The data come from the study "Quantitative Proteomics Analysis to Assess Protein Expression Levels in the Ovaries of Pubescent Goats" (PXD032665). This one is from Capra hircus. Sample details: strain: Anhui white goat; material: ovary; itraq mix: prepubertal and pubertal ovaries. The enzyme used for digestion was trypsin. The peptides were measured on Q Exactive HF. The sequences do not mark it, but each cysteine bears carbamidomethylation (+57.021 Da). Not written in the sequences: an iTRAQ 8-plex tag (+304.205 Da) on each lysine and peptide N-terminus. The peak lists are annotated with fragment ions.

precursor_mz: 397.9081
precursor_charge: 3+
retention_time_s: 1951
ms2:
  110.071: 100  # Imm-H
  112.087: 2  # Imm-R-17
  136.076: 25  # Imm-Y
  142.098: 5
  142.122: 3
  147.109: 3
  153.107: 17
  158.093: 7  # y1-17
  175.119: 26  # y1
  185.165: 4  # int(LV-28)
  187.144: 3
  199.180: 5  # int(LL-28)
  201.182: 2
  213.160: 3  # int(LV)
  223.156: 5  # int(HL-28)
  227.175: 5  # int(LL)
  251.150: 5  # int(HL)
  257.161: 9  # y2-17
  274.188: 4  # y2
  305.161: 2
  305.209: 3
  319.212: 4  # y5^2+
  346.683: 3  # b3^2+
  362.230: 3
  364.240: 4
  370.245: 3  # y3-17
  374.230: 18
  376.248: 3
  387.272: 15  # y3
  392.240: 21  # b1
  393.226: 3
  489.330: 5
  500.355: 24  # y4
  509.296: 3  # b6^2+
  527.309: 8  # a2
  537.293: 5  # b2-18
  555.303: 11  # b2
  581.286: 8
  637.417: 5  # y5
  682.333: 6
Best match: SYHLLVR [0.99]
PTMs: only the fixed ones | Chemical formula: C48[13C]7H90N15[15N]O13 | Calculated monoisotopic mass: 1190.7078 Da | Error: -4.5 ppm | Share of listed intensity explained: 77% | Bonds covered: 6 of 6 | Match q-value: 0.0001 | Stretches of unproven order: none